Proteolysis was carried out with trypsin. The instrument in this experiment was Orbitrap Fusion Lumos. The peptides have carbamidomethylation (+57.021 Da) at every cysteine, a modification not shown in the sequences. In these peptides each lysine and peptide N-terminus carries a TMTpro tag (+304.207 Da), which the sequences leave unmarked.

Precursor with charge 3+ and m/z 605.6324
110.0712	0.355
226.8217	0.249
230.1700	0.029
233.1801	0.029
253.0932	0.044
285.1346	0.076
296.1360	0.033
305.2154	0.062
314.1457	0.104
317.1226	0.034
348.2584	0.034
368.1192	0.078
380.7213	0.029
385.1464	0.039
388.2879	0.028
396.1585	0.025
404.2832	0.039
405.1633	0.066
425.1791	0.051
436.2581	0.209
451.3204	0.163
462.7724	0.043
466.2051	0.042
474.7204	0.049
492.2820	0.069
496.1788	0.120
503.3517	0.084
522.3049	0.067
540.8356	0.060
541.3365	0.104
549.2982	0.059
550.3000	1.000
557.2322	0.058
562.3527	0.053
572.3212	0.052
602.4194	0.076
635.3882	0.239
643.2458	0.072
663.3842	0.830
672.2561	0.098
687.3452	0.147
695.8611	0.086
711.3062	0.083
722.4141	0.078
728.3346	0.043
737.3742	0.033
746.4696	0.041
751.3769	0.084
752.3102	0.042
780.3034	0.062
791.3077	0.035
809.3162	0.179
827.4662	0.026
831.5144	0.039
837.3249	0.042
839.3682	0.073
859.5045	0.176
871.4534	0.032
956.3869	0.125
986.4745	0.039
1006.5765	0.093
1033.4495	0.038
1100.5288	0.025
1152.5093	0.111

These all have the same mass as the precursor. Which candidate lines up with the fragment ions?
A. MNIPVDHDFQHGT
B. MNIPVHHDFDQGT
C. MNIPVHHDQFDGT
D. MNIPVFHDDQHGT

Option D: MNIPVFHDDQHGT.

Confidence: 0.99
Peak identities:
imm. H 110.0712
int HD 253.0932
int FH 285.1346
y3-H2O 296.1360
tag ion 305.2154
y3 314.1457
int HDD 368.1192
y7-H2O^2 396.1585
y7^2 405.1633
y4-NH3 425.1791
b1 436.2581
int HDDQ 496.1788
a2 522.3049
b2 550.3000
y5 557.2322
b7^2 572.3212
a3 635.3882
b3 663.3842
y6 672.2561
b9^2 687.3452
int PVFHDD 711.3062
b10^2 751.3769
y7-H2O 791.3077
y7 809.3162
a5 831.5144
b5 859.5045
y8 956.3869
b6 1006.5765
y10 1152.5093